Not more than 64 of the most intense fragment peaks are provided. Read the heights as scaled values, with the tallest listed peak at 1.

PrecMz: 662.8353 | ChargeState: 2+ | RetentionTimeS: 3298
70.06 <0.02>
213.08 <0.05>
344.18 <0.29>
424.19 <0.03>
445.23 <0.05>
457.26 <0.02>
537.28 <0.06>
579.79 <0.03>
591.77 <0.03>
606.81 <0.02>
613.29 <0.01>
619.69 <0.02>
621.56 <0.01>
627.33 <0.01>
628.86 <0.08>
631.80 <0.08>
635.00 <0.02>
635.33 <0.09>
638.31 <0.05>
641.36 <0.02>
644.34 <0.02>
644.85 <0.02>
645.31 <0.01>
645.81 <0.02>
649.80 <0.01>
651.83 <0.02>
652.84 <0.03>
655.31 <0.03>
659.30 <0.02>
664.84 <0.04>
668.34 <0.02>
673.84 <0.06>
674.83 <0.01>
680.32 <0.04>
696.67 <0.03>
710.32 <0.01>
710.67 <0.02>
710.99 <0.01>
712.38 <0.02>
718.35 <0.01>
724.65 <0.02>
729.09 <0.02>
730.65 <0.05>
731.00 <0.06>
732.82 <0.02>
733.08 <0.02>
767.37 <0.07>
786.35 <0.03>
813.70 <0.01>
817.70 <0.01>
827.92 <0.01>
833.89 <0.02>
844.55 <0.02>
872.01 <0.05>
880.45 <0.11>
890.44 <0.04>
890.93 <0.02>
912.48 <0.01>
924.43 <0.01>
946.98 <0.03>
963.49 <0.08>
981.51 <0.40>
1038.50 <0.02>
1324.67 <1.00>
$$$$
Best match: TLETM(ox)SEKIEK
Estimated confidence: 0.60
Observed mass: 1323.656 Da
Explained peaks: 880.45 -> y_7, 981.51 -> y_8, 344.18 -> b_3, 445.23 -> b_4, 963.49 -> y_8-18, 1324.67 -> precursor

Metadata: Organism: Cuniculiplasma divulgatum. Cells bead-beaten in ammonium bicarbonate with protease inhibitors; RapiGest denaturation, DTT/iodoacetamide, overnight trypsin digestion; glycophosphorylase B standard spiked; nanoACQUITY UPLC with SYNAPT G2-Si label-free quantification. The sample: strain: S5 (JCM 30642T); material: cells; medium: modified DSMZ medium 88. Digestion was done with trypsin.